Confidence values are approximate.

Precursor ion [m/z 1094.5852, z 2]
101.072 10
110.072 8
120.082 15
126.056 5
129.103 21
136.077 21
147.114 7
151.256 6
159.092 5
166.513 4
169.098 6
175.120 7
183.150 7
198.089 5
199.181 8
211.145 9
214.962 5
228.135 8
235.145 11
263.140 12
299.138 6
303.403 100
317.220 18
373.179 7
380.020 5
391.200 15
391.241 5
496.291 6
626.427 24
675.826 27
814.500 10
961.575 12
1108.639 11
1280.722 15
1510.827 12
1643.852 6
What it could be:
* YVQSTVTEATFFSTPLVLGK | 99%
Mods: none | Elemental formula: C102H158N22O31 | Matched intensity: 47% | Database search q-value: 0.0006 | From protein: Malate dehydrogenase, mitochondrial (Mdh2, Q9VEB1) | Location: 277-296 | Neutral mass: 2187.156 Da | Peptide ends: one end was not made by the enzyme
Peak labels:
  147.114 y1
  317.220 y3
  626.427 y6
  814.500 y8
  961.575 y9
  1108.639 y10
  1280.722 y12
  1510.827 y14
  263.140 b2
  391.200 b3
  129.103 y1-H2O
  235.145 a2
  101.072 Q immonium
  120.082 F immonium
  136.077 Y immonium

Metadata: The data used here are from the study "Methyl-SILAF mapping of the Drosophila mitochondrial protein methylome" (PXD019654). The sample was obtained from Drosophila melanogaster. The proteins had been digested by trypsin. Fragmentation mode: HCD.